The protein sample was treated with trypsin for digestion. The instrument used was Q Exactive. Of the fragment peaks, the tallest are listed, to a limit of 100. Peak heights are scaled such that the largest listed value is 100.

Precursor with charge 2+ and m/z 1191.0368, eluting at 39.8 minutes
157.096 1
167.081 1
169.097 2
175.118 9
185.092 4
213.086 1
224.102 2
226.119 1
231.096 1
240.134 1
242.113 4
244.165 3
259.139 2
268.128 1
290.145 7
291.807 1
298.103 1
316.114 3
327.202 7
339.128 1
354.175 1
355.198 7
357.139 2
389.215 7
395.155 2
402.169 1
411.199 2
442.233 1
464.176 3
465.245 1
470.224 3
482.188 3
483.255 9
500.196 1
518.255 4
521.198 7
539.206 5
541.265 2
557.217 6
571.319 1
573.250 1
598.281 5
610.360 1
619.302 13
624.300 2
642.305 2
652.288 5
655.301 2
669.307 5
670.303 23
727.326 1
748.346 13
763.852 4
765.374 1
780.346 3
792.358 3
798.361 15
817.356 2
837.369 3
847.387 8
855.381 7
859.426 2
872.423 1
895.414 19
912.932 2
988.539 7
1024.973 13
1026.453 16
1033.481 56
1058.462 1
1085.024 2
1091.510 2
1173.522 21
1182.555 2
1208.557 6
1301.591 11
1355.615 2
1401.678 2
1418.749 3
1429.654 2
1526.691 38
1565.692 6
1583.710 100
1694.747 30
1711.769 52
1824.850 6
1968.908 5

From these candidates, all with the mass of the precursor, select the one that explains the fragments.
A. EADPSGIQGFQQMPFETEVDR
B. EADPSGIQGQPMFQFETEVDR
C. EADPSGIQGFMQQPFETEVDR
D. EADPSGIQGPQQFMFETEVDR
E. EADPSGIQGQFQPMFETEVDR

It is D, EADPSGIQGPQQFMFETEVDR.

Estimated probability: 99%
Peak identities: int(PS-CO) 157.096, int(PS-H2O) 167.081, y1+ 175.118, int(PS) 185.092, int(DP) 213.086, int(PSG-H2O) 224.102, int(PQ) 226.119, int(ET) 231.096, int(PSG) 242.113, y2+ 290.145, b3-H2O+ 298.103, b3+ 316.114, int(PQQ) 354.175, int(PSGI) 355.198, int(DPSG) 357.139, y3+ 389.215, b4-H2O+ 395.155, int(QGPQ) 411.199, b5-H2O+ 482.188, int(PSGIQ) 483.255, b5+ 500.196, y4+ 518.255, b6-H2O+ 539.206, b6+ 557.217, y5+ 619.302, a7+ 642.305, b7-H2O+ 652.288, b7+ 670.303, y6+ 748.346, y12++ 763.852, b8-H2O+ 780.346, y13++ 792.358, b8+ 798.361, b9-H2O+ 837.369, y14-H2O++ 847.387, b9+ 855.381, y7+ 895.414, y15++ 912.932, y18-NH3++ 1024.973, y8+ 1026.453, y18++ 1033.481, y9+ 1173.522, b12+ 1208.557, y10+ 1301.591, b13+ 1355.615, y11+ 1429.654, y12+ 1526.691, y13-H2O+ 1565.692, y13+ 1583.710, y14-NH3+ 1694.747, y14+ 1711.769, y15+ 1824.850, y17+ 1968.908